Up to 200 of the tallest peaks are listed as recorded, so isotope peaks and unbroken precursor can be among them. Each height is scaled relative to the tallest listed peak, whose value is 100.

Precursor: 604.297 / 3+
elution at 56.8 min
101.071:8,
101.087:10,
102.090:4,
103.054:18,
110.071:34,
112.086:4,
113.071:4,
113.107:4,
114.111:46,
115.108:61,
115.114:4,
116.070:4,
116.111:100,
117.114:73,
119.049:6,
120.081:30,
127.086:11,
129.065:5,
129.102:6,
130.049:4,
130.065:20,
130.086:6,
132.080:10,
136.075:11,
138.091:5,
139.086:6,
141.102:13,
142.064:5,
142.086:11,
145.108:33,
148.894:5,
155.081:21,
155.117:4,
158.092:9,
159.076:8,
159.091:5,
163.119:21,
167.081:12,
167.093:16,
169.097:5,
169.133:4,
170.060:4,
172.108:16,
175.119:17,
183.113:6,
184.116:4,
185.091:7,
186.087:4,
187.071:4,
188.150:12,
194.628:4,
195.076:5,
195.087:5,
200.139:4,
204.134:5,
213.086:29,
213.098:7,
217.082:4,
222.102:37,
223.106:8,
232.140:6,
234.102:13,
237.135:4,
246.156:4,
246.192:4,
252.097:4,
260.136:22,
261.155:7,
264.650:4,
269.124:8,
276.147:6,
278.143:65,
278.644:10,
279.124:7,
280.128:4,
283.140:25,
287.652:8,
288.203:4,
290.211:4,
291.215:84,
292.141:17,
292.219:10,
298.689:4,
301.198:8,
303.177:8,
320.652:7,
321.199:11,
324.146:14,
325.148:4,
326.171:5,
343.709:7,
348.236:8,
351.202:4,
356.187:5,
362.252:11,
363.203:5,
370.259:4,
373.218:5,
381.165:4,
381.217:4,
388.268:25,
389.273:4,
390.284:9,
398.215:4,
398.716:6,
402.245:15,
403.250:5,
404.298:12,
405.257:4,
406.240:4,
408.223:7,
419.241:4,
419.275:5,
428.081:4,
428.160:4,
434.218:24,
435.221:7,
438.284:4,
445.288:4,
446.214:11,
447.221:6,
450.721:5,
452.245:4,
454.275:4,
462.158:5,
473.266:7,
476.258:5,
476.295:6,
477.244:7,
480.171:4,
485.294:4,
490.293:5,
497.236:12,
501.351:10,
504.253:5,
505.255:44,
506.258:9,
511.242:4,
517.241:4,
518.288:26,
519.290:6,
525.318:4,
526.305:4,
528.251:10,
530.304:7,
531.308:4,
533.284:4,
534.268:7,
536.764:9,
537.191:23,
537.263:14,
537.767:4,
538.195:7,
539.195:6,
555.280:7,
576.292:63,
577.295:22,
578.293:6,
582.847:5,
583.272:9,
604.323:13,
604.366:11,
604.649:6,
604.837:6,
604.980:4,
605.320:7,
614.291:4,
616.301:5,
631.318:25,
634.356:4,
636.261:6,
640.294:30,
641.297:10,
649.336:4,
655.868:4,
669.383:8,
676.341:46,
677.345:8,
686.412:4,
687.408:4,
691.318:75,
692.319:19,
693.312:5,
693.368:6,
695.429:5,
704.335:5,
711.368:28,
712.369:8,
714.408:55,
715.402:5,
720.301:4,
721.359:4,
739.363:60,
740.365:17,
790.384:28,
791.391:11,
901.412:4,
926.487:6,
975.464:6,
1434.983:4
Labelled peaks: 175.119 is y1 +R; 232.140 is y2 +G; 303.177 is y3 +A; 434.218 is y4 +M; 505.255 is y5 +A; 576.292 is y6 +A; 691.318 is y7 +D; 790.384 is y8 +V; 975.464 is y10 +GQ; 536.764 is y11++ +P; 260.136 is b1 +[+144.1021]-D; 446.214 is b2 +W; 583.272 is b3 +H; 292.141 is b3++; 640.294 is b4 +G; 320.652 is b4++; 739.363 is b5 +V; 158.092 is y1-NH3; 901.412 is y9-NH3; 450.721 is y9-H2O++; 528.251 is y11-NH3++; 721.359 is b5-H2O; 555.280 is a3; 711.368 is a5; 283.140 is int PGQ; 381.165 is int WHG; 497.236 is int PGQVD; 101.071 is immonium Q; 110.071 is immonium H; 112.086 is immonium R-NH3; 159.091 is immonium W; 145.108 is cleaved tag; 114.111 is reporter; 115.108 is reporter; 115.114 is reporter; 116.111 is reporter; 117.114 is reporter; 435.221 is y4 iso1; 447.221 is b2 iso1; 506.258 is y5 iso1; 577.295 is y6 iso1; 578.293 is y6 iso2; 641.297 is b4 iso1; 692.319 is y7 iso1; 712.369 is a5 iso1; 740.365 is b5 iso1; 791.391 is y8 iso1
Proposed sequence: [+144.1021]-DWHGVPGQVDAAMAGR (very high)
PTMs: an iTRAQ 4-plex tag on the N-terminus | Intensity explained: 43% | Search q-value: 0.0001 | Source protein: Vitronectin (VTN, P04004) | Protein's organism: Homo sapiens | Residues whose order the peaks leave open: G7-Q8

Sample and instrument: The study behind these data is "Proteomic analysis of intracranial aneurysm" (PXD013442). This one is from Homo sapiens. Conditions of this sample: material: brain vessel tissue; groups in itraq mix: control and three intracranial aneurysm subgroups (pooled). enzyme=trypsin. Spectra were recorded on LTQ Orbitrap using HCD fragmentation.